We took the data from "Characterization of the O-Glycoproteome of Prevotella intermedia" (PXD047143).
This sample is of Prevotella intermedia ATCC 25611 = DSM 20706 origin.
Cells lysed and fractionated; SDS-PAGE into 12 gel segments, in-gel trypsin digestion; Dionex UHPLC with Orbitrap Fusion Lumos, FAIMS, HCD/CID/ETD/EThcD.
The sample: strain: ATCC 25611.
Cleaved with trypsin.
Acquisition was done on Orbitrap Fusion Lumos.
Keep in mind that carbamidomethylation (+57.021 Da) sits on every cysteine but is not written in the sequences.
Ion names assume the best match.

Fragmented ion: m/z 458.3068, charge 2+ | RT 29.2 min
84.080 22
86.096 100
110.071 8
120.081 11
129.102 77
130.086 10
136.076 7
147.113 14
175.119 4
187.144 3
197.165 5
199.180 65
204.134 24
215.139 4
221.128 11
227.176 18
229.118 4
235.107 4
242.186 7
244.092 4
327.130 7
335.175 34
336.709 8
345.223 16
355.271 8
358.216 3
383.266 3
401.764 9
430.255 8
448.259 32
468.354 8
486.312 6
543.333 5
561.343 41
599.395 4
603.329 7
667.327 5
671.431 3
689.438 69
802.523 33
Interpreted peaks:
mz,ion
147.113,y1 +K
204.134,y2 +G
335.175,y3 +M
448.259,y4 +I
561.343,y5 +I
689.438,y6 +K
345.223,y6²⁺
802.523,y7 +L
401.764,y7²⁺
227.176,b2 +IL
355.271,b3 +K
468.354,b4 +I
129.102,y1-H2O
130.086,y1-NH3
336.709,y6-NH3²⁺
199.180,a2
242.186,LK internal
358.216,IIM internal
486.312,KIIM internal
84.080,immonium K-NH3
86.096,immonium L/I
Sequence: ILKIIMGK, probability 0.99
Modifications: none; Calculated monoisotopic mass: 914.5987 Da; Matched intensity: 85%; Cleavages seen: 7 of 7; Precursor neutral mass: 914.599 Da; Residues whose order the peaks leave open: none